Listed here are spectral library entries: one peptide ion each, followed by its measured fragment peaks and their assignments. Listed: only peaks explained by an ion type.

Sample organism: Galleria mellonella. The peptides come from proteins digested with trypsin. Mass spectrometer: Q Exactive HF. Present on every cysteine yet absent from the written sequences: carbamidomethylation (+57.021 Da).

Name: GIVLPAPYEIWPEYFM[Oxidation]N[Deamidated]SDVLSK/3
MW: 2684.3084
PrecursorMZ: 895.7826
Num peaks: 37
227.103 24 int(PE)
233.129 18 int(PY-CO)
234.147 19 y2
261.124 20 int(PY)
270.182 100 b3
347.231 15 y3
355.272 6 a4
383.265 10 b4
390.167 71 int(PYE)
413.181 4 int(WPE)
429.216 7 int(EIW)
446.300 15 y4
461.206 5 int(APYE)
503.252 30 int(PYEI)
529.252 5 y9(2+)
551.356 6 b6
558.257 31 int(PAPYE)
561.329 5 y5
648.357 27 y6
671.342 25 int(PAPYEI)
689.334 15 int(PYEIW)
723.831 15 y12(2+)
763.390 24 y7
846.421 9 y8-CH4SO
910.424 14 y8
940.508 10 b9
993.488 7 y9-CH4SO
1053.598 7 b10
1057.494 18 y9
1156.556 7 y10-CH4SO
1220.565 9 y10
1221.559 9 y10 isotope
1349.590 5 y11
1382.662 28 y12-CH4SO
1446.655 47 y12
1568.746 5 y13-CH4SO
1632.742 10 y13
ID confidence: 99%